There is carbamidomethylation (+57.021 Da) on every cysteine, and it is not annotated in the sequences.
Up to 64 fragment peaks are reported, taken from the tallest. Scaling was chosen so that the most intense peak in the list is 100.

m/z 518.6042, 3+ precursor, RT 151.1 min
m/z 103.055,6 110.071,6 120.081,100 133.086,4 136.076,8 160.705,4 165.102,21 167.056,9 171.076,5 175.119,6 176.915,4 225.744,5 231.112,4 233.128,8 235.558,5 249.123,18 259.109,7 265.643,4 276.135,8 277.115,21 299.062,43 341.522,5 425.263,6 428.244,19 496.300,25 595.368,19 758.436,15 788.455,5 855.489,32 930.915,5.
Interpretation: FQFEFPYVAHLR
Match confidence: 0.99
Alternatives: -
Mods: none
Formula: C77H104N18O17
Precursor mass error: +5.2 ppm
Explained intensity: 59%
From protein: PR domain zinc finger protein 8 (PRDM8, Q9NQV8)
Residues: 164-175
Measured neutral mass: 1552.791 Da
Stretches of unproven order: F1-Q2, F3-F5, H10-L11
Fragment ions: 175.119 = y1 +R, 425.263 = y3 +HL, 496.300 = y4 +A, 595.368 = y5 +V, 758.436 = y6 +Y, 855.489 = y7 +P, 428.244 = y7²⁺, 276.135 = b2 +FQ, 259.109 = b2-NH3, 110.071 = imm. H, 120.081 = imm. F, 136.076 = imm. Y

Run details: Sample species: Homo sapiens. Recorded for this sample: material: prostate tissue, FFPE radical prostatectomy; extract: whole cell protein extract, FASP digest; method: super-SILAC spike-in, SAX fractionation, Q Exactive. Protease for the digest: trypsin. These are HCD spectra.